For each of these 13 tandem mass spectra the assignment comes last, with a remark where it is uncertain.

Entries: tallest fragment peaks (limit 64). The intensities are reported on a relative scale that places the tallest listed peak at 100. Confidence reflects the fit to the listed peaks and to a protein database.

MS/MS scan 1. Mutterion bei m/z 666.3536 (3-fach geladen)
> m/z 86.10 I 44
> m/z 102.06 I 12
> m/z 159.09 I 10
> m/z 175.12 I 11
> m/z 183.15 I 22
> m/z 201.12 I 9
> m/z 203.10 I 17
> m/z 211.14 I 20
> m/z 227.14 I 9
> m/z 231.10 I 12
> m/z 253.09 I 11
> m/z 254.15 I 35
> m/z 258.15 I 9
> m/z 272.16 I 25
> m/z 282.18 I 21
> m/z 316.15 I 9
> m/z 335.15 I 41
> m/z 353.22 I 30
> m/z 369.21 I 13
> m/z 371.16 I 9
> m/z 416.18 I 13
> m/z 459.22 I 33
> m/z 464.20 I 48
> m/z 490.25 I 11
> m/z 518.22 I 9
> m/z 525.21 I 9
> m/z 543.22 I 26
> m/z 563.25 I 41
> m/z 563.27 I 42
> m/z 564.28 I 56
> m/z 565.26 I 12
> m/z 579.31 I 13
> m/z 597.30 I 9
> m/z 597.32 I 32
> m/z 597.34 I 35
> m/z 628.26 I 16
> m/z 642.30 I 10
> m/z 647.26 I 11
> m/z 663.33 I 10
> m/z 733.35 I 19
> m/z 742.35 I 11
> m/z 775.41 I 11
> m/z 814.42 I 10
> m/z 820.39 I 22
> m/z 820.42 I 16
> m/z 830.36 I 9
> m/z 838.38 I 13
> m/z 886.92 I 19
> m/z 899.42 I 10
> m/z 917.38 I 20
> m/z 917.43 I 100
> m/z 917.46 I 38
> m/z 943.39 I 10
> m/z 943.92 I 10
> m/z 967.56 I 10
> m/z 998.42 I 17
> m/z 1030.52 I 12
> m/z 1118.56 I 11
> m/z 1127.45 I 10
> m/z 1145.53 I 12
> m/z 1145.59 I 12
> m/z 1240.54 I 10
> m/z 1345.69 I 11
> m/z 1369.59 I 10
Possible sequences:
1. GLTVPIASIDIPSGWDVEK, good, 90%
Calculated monoisotopic mass: 1996.0517 Da
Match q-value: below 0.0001
Peak assignments: 86.10 = immonium L/I; 102.06 = immonium E; 254.15 = b3-H2O; 258.15 = y2-H2O; 272.16 = b3; 282.18 = internal-PIA; 353.22 = b4-H2O; 459.22 = y8++; 490.25 = y4; 543.22 = internal-PSGWD; 564.28 = y10-H2O++; 733.35 = y6; 820.39 = y7; 899.42 = y8-H2O; 917.43 = y8; 967.56 = b10; 1030.52 = y9; 1145.53 = y10

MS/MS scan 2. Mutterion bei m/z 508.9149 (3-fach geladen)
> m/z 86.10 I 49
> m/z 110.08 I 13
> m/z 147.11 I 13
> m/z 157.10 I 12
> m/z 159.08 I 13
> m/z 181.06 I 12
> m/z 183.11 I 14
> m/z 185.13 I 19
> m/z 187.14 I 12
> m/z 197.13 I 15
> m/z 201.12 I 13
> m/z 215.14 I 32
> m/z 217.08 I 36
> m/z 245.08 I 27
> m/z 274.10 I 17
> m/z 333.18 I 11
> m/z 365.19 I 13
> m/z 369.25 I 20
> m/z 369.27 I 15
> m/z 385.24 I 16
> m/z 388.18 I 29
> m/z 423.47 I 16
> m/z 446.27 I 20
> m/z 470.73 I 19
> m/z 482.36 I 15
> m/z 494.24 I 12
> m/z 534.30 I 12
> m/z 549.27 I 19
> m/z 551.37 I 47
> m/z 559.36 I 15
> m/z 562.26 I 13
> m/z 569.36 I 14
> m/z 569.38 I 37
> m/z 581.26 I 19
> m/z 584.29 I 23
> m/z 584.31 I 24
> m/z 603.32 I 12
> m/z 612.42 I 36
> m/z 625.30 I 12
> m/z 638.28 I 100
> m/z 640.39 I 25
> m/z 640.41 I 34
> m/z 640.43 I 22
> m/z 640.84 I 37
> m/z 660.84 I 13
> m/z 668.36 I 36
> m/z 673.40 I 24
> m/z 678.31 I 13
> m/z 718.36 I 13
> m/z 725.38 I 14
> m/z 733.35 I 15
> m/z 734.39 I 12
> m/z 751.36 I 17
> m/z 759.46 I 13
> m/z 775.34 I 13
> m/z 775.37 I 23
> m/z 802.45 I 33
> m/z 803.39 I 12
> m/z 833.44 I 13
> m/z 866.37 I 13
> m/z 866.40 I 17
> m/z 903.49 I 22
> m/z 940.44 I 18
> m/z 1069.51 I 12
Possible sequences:
1. DEINLHQLNDEGK, firm, 99%
Calculated monoisotopic mass: 1523.7216 Da
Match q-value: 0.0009
Peak assignments: 86.10 = immonium L/I; 147.11 = y1; 217.08 = a2; 245.08 = b2; 333.18 = y3; 470.73 = y8++; 562.26 = y5; 584.29 = y10++; 640.84 = y11++; 803.39 = y7; 940.44 = y8

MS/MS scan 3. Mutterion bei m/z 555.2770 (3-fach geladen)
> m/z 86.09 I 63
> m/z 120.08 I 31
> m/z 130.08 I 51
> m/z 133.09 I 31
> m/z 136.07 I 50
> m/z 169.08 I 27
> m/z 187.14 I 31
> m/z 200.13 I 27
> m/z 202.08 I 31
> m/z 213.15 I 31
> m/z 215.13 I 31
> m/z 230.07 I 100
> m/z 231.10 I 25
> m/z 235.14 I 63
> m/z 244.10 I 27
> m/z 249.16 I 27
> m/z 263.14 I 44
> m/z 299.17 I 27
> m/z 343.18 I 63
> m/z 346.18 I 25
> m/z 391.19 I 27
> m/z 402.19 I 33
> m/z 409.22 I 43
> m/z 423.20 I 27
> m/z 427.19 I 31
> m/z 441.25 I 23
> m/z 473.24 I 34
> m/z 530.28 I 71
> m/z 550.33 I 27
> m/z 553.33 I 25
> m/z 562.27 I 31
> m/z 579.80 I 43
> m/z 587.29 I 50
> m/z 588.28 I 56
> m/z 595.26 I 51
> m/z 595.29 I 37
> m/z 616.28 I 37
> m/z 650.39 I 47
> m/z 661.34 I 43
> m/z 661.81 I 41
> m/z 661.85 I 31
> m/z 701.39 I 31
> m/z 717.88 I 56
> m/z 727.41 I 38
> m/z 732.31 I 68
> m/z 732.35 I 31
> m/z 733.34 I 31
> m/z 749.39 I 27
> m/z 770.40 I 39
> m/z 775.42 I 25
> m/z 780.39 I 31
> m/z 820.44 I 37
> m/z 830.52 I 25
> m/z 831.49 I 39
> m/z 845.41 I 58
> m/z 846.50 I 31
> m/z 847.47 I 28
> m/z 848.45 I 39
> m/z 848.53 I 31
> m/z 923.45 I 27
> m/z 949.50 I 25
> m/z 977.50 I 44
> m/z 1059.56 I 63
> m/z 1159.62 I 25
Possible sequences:
1. NDIYVTLIHGEFDK, good, 90%
Calculated monoisotopic mass: 1662.8253 Da
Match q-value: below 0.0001
Peak assignments: 86.09 = immonium L/I; 120.08 = immonium F; 136.07 = immonium Y; 202.08 = a2; 230.07 = b2; 391.19 = y3-H2O; 530.28 = y9++; 579.80 = y10++; 587.29 = b5-H2O; 588.28 = b5-NH3; 595.26 = y5; 661.34 = y11++; 717.88 = y12++; 845.41 = y7; 1059.56 = y9

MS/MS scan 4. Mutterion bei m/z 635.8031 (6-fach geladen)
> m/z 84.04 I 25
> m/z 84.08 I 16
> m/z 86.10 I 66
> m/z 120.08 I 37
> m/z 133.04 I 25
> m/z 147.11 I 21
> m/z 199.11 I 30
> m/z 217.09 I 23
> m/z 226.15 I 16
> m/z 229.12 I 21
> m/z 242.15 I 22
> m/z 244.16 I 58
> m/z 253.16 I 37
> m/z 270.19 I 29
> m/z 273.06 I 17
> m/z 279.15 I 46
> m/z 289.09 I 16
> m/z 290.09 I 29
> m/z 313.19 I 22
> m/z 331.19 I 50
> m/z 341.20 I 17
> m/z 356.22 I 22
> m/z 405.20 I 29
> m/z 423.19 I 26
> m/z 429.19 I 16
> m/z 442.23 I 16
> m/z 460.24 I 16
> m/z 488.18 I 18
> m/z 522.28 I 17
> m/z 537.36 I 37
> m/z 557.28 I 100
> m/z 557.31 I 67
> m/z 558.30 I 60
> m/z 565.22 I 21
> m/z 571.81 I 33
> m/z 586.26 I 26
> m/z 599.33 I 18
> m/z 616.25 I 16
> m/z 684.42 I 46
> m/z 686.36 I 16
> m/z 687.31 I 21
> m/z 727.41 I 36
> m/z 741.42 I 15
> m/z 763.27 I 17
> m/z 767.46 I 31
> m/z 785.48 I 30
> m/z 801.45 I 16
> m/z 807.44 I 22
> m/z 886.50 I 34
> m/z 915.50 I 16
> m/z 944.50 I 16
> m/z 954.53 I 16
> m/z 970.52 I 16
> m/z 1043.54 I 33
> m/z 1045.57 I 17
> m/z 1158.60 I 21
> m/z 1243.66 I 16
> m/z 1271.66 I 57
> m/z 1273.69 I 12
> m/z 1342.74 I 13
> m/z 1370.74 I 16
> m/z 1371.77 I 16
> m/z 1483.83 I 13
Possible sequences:
1. IRPLGFTEEVEVILQYIC[Carbamidomethyl]EC[Carbamidomethyl]EC[Carbamidomethyl]QSEGIPESPK, good, 90%
Calculated monoisotopic mass: 3808.7998 Da
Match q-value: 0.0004
Peak assignments: 86.10 = immonium L/I; 120.08 = immonium F; 147.11 = y1; 226.15 = y2-H2O; 229.12 = internal-EV; 242.15 = internal-LQ; 244.16 = y2; 270.19 = b2; 279.15 = y5++; 331.19 = y3; 442.23 = y4-H2O; 460.24 = y4; 522.28 = b9++; 557.28 = y5; 571.81 = b10++; 684.42 = b6; 727.41 = y7; 767.46 = b7-H2O; 785.48 = b7; 944.50 = b16++; 1043.54 = b9; 1243.66 = a11; 1271.66 = b11; 1370.74 = b12; 1483.83 = b13

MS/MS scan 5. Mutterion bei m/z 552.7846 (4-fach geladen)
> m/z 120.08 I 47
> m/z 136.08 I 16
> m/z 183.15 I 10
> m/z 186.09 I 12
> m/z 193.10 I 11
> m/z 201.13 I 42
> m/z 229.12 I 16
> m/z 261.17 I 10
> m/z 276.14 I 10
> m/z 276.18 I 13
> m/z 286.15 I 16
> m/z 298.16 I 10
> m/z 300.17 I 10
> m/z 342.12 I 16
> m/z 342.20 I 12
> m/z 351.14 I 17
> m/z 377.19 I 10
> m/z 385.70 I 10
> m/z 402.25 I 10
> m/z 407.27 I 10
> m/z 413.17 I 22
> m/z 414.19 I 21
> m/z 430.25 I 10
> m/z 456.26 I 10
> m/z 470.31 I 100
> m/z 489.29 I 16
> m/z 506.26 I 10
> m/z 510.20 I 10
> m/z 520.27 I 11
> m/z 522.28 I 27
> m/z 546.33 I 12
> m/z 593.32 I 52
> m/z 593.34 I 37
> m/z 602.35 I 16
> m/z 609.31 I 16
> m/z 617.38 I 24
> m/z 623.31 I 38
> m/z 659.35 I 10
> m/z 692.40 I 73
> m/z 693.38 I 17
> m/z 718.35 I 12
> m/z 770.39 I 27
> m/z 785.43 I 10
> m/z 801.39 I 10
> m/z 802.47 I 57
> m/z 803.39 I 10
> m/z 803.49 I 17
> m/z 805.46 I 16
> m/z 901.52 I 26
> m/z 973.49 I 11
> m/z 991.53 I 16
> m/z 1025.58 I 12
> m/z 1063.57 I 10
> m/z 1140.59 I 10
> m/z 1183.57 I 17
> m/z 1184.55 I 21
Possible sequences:
1. DPEAPIFQVADYGIVADLFK, good, 90%
Calculated monoisotopic mass: 2207.1150 Da
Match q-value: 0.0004
Peak assignments: 120.08 = immonium F; 136.08 = immonium Y; 407.27 = y3; 413.17 = b4; 593.32 = y5; 623.31 = b6; 692.40 = y6; 770.39 = b7; 1025.58 = y9; 1140.59 = y10; 1183.57 = b11

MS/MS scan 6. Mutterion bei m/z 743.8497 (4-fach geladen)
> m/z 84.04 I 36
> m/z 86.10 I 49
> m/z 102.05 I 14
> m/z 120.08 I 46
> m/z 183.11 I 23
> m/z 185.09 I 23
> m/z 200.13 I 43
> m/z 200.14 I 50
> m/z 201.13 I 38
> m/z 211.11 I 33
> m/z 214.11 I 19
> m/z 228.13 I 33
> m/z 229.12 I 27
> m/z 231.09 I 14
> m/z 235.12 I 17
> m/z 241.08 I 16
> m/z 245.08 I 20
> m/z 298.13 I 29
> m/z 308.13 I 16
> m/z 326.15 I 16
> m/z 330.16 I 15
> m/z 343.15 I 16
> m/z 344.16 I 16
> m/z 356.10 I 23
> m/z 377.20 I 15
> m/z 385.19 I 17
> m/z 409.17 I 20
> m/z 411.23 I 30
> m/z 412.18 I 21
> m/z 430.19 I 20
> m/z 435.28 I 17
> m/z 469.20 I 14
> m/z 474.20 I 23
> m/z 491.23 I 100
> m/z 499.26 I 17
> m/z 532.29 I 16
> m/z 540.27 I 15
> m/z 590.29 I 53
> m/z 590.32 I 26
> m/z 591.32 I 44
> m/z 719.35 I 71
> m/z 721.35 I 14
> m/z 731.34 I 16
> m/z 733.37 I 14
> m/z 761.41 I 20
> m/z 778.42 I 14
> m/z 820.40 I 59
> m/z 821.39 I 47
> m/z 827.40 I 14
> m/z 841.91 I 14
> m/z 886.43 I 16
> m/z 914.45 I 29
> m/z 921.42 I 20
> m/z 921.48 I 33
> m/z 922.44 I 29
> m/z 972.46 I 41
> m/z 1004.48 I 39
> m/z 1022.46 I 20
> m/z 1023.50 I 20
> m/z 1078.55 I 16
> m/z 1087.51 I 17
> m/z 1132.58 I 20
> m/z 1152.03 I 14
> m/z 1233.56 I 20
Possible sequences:
1. NLDSLEEDLDFLRDQFTTTEVNMAR, good, 90%
Calculated monoisotopic mass: 2971.3869 Da
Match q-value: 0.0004
Peak assignments: 84.04 = immonium E-H2O; 86.10 = immonium L/I; 120.08 = immonium F; 200.14 = a2; 211.11 = b2-NH3; 228.13 = b2; 377.20 = y3; 412.18 = b4-H2O; 430.19 = b4; 474.20 = internal-EVNM; 491.23 = y4; 532.29 = internal-DFLR; 590.32 = y5; 719.35 = y6; 820.40 = y7; 972.46 = y16++; 1004.48 = y9-H2O

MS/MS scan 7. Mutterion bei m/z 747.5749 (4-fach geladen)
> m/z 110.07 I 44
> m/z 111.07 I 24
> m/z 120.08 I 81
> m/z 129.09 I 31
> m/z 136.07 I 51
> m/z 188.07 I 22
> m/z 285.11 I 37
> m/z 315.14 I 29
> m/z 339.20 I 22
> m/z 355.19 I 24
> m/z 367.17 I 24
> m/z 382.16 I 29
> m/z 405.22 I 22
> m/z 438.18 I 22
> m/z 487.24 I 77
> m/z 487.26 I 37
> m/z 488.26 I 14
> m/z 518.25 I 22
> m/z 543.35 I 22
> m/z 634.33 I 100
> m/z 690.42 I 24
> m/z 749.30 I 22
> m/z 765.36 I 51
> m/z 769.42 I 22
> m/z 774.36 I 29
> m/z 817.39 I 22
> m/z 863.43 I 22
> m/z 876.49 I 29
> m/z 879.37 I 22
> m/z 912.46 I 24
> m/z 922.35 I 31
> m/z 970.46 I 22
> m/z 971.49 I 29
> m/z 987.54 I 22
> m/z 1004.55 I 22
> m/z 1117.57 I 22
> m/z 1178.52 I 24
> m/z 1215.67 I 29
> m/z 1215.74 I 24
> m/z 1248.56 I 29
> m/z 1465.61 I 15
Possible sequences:
1. DGHQSSHGDIFSHFFGDFGFMFGGTPR, tentative, 60%
Peak assignments: 438.18 = b4; 487.26 = y5; 634.33 = y6; 749.30 = b7; 765.36 = y7; 912.46 = y8

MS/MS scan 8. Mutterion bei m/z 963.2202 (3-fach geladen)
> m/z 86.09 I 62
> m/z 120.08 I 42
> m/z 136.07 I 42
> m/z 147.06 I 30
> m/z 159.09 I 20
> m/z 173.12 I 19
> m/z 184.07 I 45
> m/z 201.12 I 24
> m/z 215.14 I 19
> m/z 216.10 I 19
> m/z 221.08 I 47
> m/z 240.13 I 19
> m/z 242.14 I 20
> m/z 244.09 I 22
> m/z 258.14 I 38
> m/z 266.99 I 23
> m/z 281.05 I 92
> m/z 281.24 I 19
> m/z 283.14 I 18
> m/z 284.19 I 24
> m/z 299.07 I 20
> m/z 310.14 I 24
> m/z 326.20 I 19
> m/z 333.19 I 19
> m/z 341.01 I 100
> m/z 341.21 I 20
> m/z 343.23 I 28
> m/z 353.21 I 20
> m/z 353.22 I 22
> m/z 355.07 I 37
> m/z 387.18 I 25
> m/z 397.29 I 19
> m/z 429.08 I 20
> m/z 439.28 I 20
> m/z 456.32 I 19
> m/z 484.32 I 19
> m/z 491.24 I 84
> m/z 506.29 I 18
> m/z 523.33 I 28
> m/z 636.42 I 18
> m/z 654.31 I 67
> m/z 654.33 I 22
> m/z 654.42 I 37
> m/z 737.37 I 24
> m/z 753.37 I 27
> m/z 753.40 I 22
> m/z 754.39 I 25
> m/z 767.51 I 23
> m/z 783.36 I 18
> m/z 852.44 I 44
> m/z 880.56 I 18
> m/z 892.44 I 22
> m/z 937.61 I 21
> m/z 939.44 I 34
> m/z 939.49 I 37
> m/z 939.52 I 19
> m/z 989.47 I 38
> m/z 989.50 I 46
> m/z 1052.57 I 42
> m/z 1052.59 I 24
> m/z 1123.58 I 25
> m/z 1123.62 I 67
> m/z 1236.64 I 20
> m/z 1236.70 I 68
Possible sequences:
1. SLGILGILLGVAAVC[Carbamidomethyl]TIIALSVVYSQEK, good, 90%
Calculated monoisotopic mass: 2886.6504 Da
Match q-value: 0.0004
Peak assignments: 86.09 = immonium L/I; 240.13 = b3-H2O; 258.14 = b3; 353.22 = b4-H2O; 387.18 = y3-NH3; 456.32 = a5; 484.32 = b5; 491.24 = y4; 523.33 = b6-H2O; 636.42 = b7-H2O; 654.31 = y5; 654.42 = b7; 753.37 = y6; 767.51 = b8; 852.44 = y7; 937.61 = b10; 939.49 = y8; 1052.57 = y9; 1123.62 = y10; 1236.70 = y11

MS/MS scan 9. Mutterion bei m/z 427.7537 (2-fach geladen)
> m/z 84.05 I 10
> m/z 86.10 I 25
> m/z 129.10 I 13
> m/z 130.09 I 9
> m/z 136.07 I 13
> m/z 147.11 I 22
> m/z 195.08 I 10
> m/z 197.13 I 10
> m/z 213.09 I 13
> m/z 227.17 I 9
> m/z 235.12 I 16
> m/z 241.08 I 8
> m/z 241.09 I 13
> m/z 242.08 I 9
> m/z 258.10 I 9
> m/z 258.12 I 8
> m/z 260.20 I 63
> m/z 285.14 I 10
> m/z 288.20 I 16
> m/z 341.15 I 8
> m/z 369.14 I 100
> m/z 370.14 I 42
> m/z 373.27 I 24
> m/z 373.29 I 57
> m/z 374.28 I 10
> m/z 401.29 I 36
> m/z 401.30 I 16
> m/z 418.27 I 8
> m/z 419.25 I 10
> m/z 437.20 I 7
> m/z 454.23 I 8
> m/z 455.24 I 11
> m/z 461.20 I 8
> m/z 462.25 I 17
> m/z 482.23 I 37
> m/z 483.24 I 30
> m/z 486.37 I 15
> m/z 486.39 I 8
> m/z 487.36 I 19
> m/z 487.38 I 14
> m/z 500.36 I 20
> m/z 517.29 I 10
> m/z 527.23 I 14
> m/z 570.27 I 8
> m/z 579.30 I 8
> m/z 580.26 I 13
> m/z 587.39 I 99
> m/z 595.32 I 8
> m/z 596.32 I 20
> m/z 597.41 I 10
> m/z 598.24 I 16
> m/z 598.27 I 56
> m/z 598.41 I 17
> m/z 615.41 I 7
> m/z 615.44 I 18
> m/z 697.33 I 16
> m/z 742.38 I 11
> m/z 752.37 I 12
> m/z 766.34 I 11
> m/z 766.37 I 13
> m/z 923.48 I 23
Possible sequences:
1. [Gln->pyro-Glu]-QQELLLK, firm, 98%
Calculated monoisotopic mass: 853.4909 Da
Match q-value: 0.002
Peak assignments: 84.05 = a1; 86.10 = immonium L/I; 129.10 = y1-H2O; 130.09 = y1-NH3; 147.11 = y1; 260.20 = y2; 341.15 = a3; 369.14 = b3; 373.29 = y3; 419.25 = parent-NH3++; 454.23 = a4; 482.23 = b4; 486.37 = y4; 595.32 = b5; 615.41 = y5

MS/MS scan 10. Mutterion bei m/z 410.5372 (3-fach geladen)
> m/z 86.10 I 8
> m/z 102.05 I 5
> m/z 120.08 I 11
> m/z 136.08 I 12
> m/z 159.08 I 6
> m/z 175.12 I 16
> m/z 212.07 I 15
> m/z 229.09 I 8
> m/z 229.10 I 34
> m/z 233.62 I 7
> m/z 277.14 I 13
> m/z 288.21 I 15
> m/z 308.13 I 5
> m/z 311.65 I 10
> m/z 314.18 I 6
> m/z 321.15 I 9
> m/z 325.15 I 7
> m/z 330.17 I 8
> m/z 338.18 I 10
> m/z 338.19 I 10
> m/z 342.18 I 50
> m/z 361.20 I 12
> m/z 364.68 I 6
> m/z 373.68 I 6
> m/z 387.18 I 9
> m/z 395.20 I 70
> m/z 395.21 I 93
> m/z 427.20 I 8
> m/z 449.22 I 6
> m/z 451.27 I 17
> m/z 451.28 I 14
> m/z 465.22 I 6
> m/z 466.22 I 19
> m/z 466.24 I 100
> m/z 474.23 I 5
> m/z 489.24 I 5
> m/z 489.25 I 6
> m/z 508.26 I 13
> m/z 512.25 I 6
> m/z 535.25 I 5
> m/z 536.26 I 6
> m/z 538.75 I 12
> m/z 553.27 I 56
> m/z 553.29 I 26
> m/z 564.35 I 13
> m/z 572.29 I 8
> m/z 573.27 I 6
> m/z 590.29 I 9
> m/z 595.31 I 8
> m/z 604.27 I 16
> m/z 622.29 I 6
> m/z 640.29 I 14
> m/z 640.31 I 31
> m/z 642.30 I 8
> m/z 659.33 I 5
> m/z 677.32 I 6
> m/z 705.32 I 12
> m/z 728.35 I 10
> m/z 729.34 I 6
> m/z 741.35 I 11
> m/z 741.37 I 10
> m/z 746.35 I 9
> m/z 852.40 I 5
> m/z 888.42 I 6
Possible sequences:
1. NNLFTSSAGYR, firm, 99%
Calculated monoisotopic mass: 1228.5836 Da
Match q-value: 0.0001
Peak assignments: 120.08 = immonium F; 136.08 = immonium Y; 159.08 = internal-SA; 175.12 = y1; 212.07 = b2-NH3; 229.10 = b2; 233.62 = y4++; 277.14 = y5++; 311.65 = y6-H2O++; 314.18 = a3; 321.15 = y2-NH3; 325.15 = b3-NH3; 338.18 = y2; 342.18 = b3; 449.22 = y4-NH3; 466.24 = y4; 489.25 = b4; 536.26 = y5-NH3; 553.27 = y5; 572.29 = b5-H2O; 573.27 = b5-NH3; 590.29 = b5; 622.29 = y6-H2O; 640.31 = y6; 677.32 = b6; 741.35 = y7; 746.35 = b7-H2O; 888.42 = y8

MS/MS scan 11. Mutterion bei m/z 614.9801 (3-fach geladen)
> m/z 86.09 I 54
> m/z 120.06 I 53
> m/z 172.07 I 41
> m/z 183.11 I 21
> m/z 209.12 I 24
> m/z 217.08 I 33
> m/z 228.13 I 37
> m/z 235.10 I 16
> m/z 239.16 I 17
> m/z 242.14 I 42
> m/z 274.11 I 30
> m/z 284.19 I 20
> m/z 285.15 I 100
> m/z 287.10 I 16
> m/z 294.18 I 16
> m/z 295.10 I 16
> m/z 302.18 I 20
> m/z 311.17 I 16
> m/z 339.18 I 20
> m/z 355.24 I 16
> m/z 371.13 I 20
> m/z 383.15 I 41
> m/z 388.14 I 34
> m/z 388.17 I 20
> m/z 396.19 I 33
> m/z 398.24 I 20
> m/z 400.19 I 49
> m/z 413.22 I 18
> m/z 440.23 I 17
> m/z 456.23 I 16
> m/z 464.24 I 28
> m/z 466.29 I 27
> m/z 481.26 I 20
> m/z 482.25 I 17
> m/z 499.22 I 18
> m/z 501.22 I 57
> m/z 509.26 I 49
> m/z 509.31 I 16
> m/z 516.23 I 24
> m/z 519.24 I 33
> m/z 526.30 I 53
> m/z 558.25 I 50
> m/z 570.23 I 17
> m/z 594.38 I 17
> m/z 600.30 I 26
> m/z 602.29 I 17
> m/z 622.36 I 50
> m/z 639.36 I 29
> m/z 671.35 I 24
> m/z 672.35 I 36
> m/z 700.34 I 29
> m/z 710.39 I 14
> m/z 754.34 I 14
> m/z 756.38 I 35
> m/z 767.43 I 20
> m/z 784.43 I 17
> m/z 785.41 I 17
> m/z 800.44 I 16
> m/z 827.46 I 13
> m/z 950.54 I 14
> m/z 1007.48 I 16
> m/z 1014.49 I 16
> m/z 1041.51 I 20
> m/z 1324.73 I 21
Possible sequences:
1. GNLQLLQNC[Carbamidomethyl]LAVLNGDT, good, 90%
Calculated monoisotopic mass: 1841.9305 Da
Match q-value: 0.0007
Peak assignments: 217.08 = y2-H2O; 284.19 = internal-LAV; 285.15 = b3; 388.14 = y4-H2O; 396.19 = b4-NH3; 398.24 = internal-AVLN; 413.22 = b4; 501.22 = y5-H2O; 509.26 = b5-NH3; 519.24 = y5; 526.30 = b5; 600.30 = y6-H2O; 622.36 = b6-NH3; 671.35 = y7-H2O; 767.43 = b7; 784.43 = y8-H2O; 785.41 = y8-NH3; 1041.51 = b9

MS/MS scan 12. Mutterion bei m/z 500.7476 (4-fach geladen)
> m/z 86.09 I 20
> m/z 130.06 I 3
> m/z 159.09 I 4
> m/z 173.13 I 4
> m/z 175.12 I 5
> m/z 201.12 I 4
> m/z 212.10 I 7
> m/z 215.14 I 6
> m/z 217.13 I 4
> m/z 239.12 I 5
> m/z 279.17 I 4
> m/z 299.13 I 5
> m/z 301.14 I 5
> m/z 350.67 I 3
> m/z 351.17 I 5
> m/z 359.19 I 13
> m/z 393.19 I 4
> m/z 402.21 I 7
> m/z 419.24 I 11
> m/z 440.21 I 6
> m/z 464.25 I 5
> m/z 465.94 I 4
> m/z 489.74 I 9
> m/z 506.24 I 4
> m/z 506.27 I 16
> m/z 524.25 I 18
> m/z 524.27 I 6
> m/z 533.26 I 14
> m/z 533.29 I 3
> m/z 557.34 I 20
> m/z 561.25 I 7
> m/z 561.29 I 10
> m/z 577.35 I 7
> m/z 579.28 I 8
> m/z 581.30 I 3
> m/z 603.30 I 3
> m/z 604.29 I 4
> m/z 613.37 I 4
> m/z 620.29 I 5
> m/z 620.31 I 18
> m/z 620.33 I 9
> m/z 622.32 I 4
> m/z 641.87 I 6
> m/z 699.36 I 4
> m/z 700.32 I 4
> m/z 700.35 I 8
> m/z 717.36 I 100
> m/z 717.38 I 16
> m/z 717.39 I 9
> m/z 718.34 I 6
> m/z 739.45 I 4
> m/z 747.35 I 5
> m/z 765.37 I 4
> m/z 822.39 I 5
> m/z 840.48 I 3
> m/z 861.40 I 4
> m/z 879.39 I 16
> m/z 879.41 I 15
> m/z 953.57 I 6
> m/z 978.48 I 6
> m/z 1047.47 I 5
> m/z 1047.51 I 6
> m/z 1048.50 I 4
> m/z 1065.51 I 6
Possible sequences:
1. SISFSVGASSVVGSGGSSDKGK, tentative, 60%
Peak assignments: 86.09 = immonium L/I; 173.13 = a2; 201.12 = b2; 440.21 = y10++; 489.74 = y11++; 604.29 = y6-NH3; 717.36 = y8-H2O; 822.39 = y9; 861.40 = y10-H2O; 879.41 = y10; 978.48 = y11

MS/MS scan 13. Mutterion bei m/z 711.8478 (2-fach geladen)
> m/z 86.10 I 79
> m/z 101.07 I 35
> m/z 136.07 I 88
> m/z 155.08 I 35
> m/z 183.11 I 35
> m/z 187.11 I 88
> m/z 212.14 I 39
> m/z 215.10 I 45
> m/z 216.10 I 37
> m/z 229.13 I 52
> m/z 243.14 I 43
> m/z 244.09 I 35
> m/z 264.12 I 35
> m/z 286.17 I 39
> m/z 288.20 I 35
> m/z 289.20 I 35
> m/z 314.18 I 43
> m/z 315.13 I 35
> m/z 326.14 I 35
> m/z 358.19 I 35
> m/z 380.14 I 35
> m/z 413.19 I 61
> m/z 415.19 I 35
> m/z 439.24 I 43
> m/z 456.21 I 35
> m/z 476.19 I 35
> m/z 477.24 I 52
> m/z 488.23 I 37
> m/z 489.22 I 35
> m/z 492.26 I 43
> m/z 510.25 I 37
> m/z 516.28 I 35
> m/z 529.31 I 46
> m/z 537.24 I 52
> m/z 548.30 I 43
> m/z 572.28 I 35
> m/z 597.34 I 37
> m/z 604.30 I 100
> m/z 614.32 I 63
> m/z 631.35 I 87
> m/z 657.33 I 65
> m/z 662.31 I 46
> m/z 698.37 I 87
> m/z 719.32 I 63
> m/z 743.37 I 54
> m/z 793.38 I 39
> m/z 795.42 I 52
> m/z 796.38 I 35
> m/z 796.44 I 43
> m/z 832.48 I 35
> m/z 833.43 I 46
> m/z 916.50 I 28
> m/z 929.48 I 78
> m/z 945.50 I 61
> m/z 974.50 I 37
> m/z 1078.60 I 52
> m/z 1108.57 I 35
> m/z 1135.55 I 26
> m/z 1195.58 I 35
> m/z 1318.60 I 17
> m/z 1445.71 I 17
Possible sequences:
1. DQAEKGYSQQLR, good, 90%
Calculated monoisotopic mass: 1421.6899 Da
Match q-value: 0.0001
Peak assignments: 86.10 = immonium L/I; 136.07 = immonium Y; 216.10 = a2; 244.09 = b2; 288.20 = y2; 315.13 = b3; 572.28 = b5; 614.32 = y5-NH3; 631.35 = y5; 833.43 = y7-H2O; 1108.57 = y9

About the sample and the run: Organism(s): Homo sapiens. Deep one-shot shotgun proteome profiling of an adult human dermal fibroblast cell line using a two-meter monolithic silica C18 capillary column without prefractionation. Triplicate measurements were merged to build a customised protein database for a project on iPS cells. Proteins were cut into peptides with trypsin. Note that the instrument was TripleTOF 5600.